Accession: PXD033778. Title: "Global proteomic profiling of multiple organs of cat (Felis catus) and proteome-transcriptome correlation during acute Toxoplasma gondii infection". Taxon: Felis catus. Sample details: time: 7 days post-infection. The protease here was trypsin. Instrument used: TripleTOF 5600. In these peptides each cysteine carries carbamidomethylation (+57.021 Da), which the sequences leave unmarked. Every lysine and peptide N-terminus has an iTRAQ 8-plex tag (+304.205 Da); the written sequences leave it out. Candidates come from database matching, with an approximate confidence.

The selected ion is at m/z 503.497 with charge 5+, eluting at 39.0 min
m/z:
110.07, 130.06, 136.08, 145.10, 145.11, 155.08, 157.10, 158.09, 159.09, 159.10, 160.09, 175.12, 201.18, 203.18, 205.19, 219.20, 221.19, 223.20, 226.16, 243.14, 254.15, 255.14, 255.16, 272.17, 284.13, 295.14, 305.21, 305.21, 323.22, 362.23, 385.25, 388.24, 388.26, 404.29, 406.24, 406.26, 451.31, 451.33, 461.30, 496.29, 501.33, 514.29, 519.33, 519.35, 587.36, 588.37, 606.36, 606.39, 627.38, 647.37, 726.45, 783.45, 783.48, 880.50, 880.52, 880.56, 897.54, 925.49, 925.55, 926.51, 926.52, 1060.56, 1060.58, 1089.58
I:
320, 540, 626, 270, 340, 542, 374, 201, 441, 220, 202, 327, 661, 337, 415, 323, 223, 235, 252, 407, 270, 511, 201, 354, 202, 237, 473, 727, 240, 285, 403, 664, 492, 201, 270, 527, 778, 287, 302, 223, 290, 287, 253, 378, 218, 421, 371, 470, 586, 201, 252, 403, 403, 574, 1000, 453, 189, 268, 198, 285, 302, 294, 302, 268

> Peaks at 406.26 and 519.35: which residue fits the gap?
The separation is 113.09, consistent with leucine or isoleucine (L/I) at residue mass 113.08.

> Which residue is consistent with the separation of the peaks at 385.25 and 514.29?
Observed 129.04, residue mass 129.04, matched to glutamate (E).

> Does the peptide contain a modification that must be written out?
The answer is no.

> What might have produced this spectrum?
TLSPSQPWKPGVLELPR, almost certain

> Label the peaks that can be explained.
- y1, 175.12
- y2, 272.17
- y3, 385.25
- y4, 514.29
- y5, 627.38
- y6, 726.45
- y7, 783.48
- y8, 880.52
- b1, 406.26
- b2, 519.35
- y1-NH3, 158.09
- y2-NH3, 255.14
- y4-H2O, 496.29
- b2-H2O, 501.33
- b3-H2O, 588.37
- int. PGV, 254.15
- immonium W, 159.09
- whole tag, 305.21

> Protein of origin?
Ig-like domain-containing protein (SIGLEC11, A0ABI8APT5), residues 393 to 409.

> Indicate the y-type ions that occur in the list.
y1, y2, y3, y4, y5, y6, y7 and y8.

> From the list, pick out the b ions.
b1 and b2.

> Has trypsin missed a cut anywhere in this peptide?
None.